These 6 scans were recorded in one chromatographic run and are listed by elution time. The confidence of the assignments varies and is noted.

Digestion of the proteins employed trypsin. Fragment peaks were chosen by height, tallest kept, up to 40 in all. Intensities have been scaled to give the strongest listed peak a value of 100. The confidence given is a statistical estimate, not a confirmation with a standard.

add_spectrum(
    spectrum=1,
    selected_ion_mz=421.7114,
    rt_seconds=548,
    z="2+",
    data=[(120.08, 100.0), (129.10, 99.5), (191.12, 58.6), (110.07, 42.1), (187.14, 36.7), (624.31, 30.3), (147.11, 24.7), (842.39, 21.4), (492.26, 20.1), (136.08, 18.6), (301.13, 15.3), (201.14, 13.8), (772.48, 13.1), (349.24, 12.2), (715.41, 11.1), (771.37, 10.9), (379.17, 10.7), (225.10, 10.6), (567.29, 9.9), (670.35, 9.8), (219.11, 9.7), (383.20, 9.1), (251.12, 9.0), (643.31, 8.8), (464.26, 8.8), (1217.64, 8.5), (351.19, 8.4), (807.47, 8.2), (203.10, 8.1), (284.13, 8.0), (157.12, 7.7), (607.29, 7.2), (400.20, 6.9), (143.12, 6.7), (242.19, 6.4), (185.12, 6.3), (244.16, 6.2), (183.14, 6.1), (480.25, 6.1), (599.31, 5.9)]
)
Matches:
- AFGPSHLN [moderate]
Peak labels: 110.07 is immonium H | 120.08 is immonium F | 191.12 is a2 | 219.11 is b2 | 379.17 is internal GPSH | 383.20 is y3 | 567.29 is y5 | 624.31 is y6 | 771.37 is y7

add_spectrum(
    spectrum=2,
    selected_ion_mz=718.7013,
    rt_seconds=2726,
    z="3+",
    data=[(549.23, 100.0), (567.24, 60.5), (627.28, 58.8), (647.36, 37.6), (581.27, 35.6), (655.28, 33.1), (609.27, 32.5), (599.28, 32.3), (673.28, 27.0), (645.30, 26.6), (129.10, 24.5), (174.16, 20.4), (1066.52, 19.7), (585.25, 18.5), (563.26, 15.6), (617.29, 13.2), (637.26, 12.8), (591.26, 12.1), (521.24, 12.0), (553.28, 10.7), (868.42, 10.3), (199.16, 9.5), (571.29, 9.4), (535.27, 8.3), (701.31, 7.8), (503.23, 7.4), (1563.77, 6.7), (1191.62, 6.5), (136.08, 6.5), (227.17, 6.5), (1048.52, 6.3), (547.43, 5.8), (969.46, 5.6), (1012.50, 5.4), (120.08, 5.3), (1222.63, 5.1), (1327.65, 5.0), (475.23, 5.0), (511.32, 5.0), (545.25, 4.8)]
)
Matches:
- LLYTVPTGQNPTGSSLSFDR via the M+1 peak [weak]
Peak labels: 120.08 is immonium F | 136.08 is immonium Y | 868.42 is y8 | 969.46 is y9 | 1048.52 is y10-18 | 1066.52 is y10 | 1563.77 is y15

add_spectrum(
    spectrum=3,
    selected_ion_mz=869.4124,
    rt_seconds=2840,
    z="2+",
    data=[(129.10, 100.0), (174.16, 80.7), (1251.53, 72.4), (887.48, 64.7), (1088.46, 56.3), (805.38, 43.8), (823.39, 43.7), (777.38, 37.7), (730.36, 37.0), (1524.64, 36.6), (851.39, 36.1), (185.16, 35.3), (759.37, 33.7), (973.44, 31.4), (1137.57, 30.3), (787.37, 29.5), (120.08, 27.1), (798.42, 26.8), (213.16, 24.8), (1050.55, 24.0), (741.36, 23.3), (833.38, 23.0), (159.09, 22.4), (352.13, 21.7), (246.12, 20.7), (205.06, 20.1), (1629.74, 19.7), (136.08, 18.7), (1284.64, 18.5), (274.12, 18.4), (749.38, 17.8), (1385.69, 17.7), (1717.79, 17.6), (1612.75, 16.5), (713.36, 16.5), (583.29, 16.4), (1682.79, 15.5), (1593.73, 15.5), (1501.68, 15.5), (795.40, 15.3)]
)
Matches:
- M[+15.9949]GFTFSYPVDQTSLK via the M+1 peak [very strong]
Molecular formula: C79H117N17O25S | Share of listed intensity explained: 29%
Peak labels: 120.08 is immonium F | 129.10 is y1-18 | 136.08 is immonium Y | 205.06 is b2 | 352.13 is b3 | 795.40 is y14^2 | 887.48 is y8 | 1050.55 is y9 | 1137.57 is y10 | 1284.64 is y11 | 1385.69 is y12

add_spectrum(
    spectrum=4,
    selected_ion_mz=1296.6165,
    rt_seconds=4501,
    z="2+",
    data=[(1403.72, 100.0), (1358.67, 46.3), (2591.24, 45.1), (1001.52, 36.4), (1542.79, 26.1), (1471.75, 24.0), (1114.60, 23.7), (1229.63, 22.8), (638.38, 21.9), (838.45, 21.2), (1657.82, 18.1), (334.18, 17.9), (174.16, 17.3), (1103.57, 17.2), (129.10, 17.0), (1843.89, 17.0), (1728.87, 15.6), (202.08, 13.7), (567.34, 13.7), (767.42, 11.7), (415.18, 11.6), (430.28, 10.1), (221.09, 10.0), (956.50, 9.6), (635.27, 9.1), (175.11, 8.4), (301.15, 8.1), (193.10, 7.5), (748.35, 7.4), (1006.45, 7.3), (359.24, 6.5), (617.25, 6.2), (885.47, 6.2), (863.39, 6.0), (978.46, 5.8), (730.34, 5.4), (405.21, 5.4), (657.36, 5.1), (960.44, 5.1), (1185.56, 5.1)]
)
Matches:
- GYLADDIDADAIEDIYAEAHAAIR via the M+1 peak [very strong]
Molecular formula: C113H171N29O41 | Share of listed intensity explained: 66%
Peak labels: 193.10 is a2 | 221.09 is b2 | 334.18 is b3 | 359.24 is y3 | 405.21 is b4 | 415.18 is internal LADD | 430.28 is y4 | 567.34 is y5 | 617.25 is b6-18 | 635.27 is b6 | 638.38 is y6 | 730.34 is b7-18 | 748.35 is b7 | 767.42 is y7 | 838.45 is y8 | 863.39 is b8 | 1001.52 is y9 | 1114.60 is y10 | 1229.63 is y11 | 1358.67 is y12 | 1471.75 is y13 | 1542.79 is y14 | 1657.82 is y15 | 1728.87 is y16 | 1843.89 is y17 | 2591.24 is prec

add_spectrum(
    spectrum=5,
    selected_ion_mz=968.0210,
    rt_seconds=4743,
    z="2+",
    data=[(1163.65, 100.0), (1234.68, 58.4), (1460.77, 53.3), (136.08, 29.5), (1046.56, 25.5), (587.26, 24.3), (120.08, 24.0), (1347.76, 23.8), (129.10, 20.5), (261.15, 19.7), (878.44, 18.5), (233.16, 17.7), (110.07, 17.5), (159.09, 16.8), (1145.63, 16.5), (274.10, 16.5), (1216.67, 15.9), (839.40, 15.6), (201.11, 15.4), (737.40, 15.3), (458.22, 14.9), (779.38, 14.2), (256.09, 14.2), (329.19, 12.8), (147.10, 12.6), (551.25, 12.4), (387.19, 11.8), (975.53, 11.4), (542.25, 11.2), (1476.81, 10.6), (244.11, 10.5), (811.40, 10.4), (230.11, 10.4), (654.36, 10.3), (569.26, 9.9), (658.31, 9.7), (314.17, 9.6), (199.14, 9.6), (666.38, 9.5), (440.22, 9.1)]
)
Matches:
- GTDLAEIAPILCAGVTVYK via the M+1 peak [strong]
Molecular formula: C87H144N20O27S | Share of listed intensity explained: 51%
Peak labels: 129.10 is y1-18 | 136.08 is immonium Y | 256.09 is b3-18 | 274.10 is b3 | 314.17 is internal LAE | 387.19 is b4 | 440.22 is b5-18 | 458.22 is b5 | 569.26 is b6-18 | 587.26 is b6 | 666.38 is y6 | 1145.63 is y11-18 | 1163.65 is y11 | 1216.67 is y12-18 | 1234.68 is y12 | 1347.76 is y13 | 1476.81 is y14

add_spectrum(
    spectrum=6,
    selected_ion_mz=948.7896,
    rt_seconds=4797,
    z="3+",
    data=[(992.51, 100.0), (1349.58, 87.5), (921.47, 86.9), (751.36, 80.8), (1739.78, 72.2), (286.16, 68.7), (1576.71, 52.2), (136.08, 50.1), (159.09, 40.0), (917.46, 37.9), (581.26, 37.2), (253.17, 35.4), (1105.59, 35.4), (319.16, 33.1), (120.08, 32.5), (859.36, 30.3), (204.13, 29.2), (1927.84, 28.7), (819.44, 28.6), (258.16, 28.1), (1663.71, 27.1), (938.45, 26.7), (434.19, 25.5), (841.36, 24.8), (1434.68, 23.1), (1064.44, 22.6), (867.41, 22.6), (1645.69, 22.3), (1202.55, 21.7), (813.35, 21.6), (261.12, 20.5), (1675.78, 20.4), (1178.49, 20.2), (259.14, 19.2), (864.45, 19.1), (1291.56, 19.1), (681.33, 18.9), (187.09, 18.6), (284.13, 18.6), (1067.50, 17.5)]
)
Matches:
- VWLSFTHDTDM[+15.9949]INYLAGIGLFDN[+0.9840]GK [very strong]
Molecular formula: C130H190N30O40S | Share of listed intensity explained: 67%
Peak labels: 120.08 is immonium F | 136.08 is immonium Y | 159.09 is immonium W | 204.13 is y2 | 258.16 is a2 | 261.12 is internal M[+15.9949]I | 286.16 is b2 | 319.16 is y3 | 434.19 is y4 | 581.26 is y5 | 751.36 is y7 | 864.45 is y8 | 921.47 is y9 | 992.51 is y10 | 1067.50 is b19-17^2 | 1105.59 is y11 | 1202.55 is b10 | 1349.58 is b11 | 1576.71 is b13 | 1675.78 is b14-64 | 1739.78 is b14